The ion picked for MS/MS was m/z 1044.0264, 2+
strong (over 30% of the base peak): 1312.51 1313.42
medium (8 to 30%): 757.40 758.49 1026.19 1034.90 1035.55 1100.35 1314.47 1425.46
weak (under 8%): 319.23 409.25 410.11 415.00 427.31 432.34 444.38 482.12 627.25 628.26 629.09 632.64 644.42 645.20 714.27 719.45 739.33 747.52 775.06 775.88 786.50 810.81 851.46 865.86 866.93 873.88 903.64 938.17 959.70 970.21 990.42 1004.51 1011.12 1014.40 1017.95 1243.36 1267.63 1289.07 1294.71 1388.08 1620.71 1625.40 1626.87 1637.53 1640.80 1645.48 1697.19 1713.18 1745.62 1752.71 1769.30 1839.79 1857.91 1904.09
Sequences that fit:
1) QTLTW[Dioxidation]IPDSFFSSLLSGR, probability 0.90
PTMs: dioxidation on W5
Formula: C95H143N23O30
Theoretical neutral mass: 2086.0371 Da
Precursor mass error: +0.5 ppm
Share of listed intensity explained: 56%
Precursor neutral mass: 2086.038 Da
Assignments: y3 = 319.23, y4-17 = 415.00, y4 = 432.34, b5-17 = 645.20, y7 = 719.45, b6-18 = 757.40, b6-18 M+1 = 758.49, b6 = 775.06, b8-17 = 970.21, precursor-18^2+ = 1034.90, y10 = 1100.35, y12 = 1312.51, y12 M+1 = 1313.42, y13 = 1425.46, b14-18 = 1637.53, y16-18 = 1839.79, y16 = 1857.91

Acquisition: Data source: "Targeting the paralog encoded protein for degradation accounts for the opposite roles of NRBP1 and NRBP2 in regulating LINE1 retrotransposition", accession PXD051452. Species of origin: Homo sapiens. Peptides were generated by digestion with trypsin. Expect fragment mass errors of up to 0.5 m/z.